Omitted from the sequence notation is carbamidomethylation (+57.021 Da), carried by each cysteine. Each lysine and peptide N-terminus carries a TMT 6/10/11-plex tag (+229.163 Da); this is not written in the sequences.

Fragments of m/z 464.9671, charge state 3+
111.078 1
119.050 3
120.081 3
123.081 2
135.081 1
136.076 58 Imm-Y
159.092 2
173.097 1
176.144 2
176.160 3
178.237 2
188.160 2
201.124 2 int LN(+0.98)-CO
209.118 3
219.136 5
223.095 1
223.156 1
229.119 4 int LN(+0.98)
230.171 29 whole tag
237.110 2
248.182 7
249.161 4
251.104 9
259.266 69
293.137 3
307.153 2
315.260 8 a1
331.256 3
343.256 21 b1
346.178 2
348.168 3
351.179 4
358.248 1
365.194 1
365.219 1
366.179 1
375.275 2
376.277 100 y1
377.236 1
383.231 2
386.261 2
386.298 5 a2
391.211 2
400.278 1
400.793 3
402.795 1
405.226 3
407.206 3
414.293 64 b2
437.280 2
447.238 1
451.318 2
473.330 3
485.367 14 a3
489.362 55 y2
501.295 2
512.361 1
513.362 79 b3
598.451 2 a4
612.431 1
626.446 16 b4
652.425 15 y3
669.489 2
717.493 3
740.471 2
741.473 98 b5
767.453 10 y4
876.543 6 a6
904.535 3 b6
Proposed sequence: LAVLN(+0.98)YLK 0.99
PTMs: deamidation on N5; Calculated mass: 1391.8794 Da; Explained intensity: 76%; Organism: Bacillus subtilis; Residues the ladder does not order: none

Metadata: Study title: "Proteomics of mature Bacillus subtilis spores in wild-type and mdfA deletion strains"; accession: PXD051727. The sample material stems from Bacillus subtilis PY79. Conditions of this sample: strain: PY79; material: mature spores; extract: high pH reversed-phase peptide fraction; fraction: 7. Proteins were cut into peptides with trypsin. Measurements were performed with Orbitrap Fusion as the instrument.